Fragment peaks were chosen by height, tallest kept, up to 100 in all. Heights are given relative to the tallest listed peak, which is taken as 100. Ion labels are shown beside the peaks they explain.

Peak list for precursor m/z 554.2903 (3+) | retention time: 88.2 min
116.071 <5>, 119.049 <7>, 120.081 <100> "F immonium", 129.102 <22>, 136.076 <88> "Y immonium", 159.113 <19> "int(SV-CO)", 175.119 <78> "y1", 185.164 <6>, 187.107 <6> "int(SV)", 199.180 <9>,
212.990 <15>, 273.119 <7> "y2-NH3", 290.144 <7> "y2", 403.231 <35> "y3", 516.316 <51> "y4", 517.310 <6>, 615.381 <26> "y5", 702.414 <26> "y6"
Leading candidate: IDKEYYFSVLLDR, confident
PTMs: none
Elemental formula: C78H117N17O23
Explained intensity: 86%
Backbone bonds with an ion: 6 of 12
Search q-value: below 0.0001
Order taken from the database: I1-F7

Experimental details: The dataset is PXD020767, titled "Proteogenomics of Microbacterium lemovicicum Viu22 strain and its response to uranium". Sample source (organism): Microbacterium sp. LEw-1055. Sample details: strain: Viu22. Digestion was done with trypsin. Measured on Q Exactive HF.